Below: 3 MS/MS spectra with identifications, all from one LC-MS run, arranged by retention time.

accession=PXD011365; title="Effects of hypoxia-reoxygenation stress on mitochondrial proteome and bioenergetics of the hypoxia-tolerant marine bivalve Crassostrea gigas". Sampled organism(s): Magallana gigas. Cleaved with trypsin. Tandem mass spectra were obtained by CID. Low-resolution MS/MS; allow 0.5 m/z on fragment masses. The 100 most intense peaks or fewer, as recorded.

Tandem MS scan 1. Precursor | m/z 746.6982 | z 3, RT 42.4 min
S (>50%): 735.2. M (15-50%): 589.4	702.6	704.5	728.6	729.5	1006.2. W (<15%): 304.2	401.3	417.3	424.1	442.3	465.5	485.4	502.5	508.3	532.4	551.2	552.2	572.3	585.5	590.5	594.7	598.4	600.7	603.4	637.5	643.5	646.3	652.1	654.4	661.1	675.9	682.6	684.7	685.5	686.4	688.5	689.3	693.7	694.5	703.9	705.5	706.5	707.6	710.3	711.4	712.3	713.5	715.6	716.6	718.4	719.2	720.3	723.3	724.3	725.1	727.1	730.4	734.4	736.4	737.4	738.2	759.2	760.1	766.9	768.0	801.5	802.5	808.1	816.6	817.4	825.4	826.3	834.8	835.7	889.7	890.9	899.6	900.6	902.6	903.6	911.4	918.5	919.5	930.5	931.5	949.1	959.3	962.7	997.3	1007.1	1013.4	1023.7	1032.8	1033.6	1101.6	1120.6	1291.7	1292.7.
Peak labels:
m/z 1006.2: y18^2
m/z 702.6: b13-H2O^2
m/z 589.4: y5
m/z 817.4: y7
m/z 816.6: b15-H2O^2
m/z 918.5: y8
m/z 652.1: b12-H2O^2
m/z 1033.6: y9
m/z 711.4: b13^2
m/z 930.5: b8-NH3
m/z 768.0: b14^2
m/z 1291.7: y12
m/z 646.3: y12^2
m/z 417.3: y3
m/z 1120.6: y10
m/z 801.5: b7-H2O
m/z 899.6: y16^2
m/z 590.5: y5 isotope
m/z 766.9: y14^2
m/z 532.4: y4
m/z 949.1: y17^2
m/z 802.5: b7-H2O isotope
m/z 1292.7: y12 isotope
m/z 931.5: b8-NH3 isotope
Call: QVNVQHLQGNSDTLDGDIER
Est. probability: 99%
Modified residues: none | Measured neutral mass: 2237.073 Da | Residues whose order the peaks leave open: Q1-V2, Q5-H6, L7-Q8, G9-N10, I18-R20

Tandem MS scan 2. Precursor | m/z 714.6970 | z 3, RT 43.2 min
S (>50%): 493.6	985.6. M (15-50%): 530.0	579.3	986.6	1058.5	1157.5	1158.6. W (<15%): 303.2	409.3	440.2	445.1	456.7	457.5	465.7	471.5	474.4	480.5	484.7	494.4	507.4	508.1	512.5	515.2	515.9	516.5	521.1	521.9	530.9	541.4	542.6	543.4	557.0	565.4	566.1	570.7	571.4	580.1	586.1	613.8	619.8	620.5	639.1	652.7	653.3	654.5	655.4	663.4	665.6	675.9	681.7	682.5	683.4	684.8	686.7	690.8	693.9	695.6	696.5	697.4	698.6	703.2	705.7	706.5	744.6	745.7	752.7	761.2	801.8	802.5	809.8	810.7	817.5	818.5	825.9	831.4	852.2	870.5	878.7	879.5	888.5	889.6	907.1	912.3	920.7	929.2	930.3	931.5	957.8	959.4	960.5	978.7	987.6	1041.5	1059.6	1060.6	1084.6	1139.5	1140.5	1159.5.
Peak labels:
m/z 985.6: y8
m/z 493.6: y8^2
m/z 986.6: y8 isotope
m/z 530.0: b9^2
m/z 1157.5: b10
m/z 1058.5: b9
m/z 1158.6: b10 isotope
m/z 579.3: b10^2
m/z 541.4: y4
m/z 570.7: b10-H2O^2 or b10-NH3^2
m/z 817.5: y6
m/z 878.7: y14^2
m/z 654.5: y5
m/z 1059.6: b9 isotope
m/z 888.5: y7
m/z 440.2: y3
m/z 818.5: y6 isotope
m/z 303.2: y2
m/z 889.6: y7 isotope
m/z 802.5: b7
m/z 655.4: y5 isotope
Call: VSVTHDYQQVPAYITHQR
Est. probability: 99%
Modified residues: none | Measured neutral mass: 2141.069 Da | Residues whose order the peaks leave open: V1-T4, H5-Y7, Q17-R18

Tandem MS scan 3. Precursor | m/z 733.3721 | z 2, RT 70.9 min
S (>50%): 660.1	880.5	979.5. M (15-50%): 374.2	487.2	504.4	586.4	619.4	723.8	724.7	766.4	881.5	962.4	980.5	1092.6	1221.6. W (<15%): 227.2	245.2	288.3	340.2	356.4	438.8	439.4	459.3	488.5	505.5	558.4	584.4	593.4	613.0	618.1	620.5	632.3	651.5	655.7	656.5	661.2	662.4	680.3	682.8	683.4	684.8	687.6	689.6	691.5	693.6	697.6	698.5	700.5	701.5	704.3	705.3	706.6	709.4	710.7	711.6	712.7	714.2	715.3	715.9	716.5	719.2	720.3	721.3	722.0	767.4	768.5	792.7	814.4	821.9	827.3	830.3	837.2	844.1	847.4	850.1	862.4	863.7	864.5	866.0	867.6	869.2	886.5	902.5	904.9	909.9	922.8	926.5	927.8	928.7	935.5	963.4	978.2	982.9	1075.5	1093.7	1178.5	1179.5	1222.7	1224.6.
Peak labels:
m/z 880.5: y7
m/z 979.5: y8
m/z 660.1: y11^2
m/z 766.4: y6
m/z 1092.6: y9
m/z 980.5: y8 isotope
m/z 619.4: y5
m/z 504.4: y4
m/z 881.5: y7 isotope
m/z 1221.6: y10
m/z 724.7: precursor-H2O^2
m/z 586.4: b5
m/z 962.4: b8
m/z 487.2: b4
m/z 374.2: b3
m/z 288.3: y2
m/z 700.5: b6
m/z 1093.7: y9 isotope
m/z 459.3: a4
m/z 767.4: y6 isotope
m/z 1075.5: y9-NH3
m/z 558.4: a5
m/z 963.4: b8 isotope
m/z 1178.5: b10
m/z 683.4: b6-NH3
m/z 1222.7: y10 isotope
m/z 245.2: b2
m/z 620.5: y5 isotope
m/z 847.4: b7
m/z 227.2: b2-H2O
m/z 505.5: y4 isotope
m/z 701.5: b6 isotope
m/z 1179.5: b10 isotope
m/z 862.4: y7-H2O
Call: FPEIVNFDSELR
Est. probability: 99%
Modified residues: none | Measured neutral mass: 1464.730 Da | Residues whose order the peaks leave open: S9-E10, L11-R12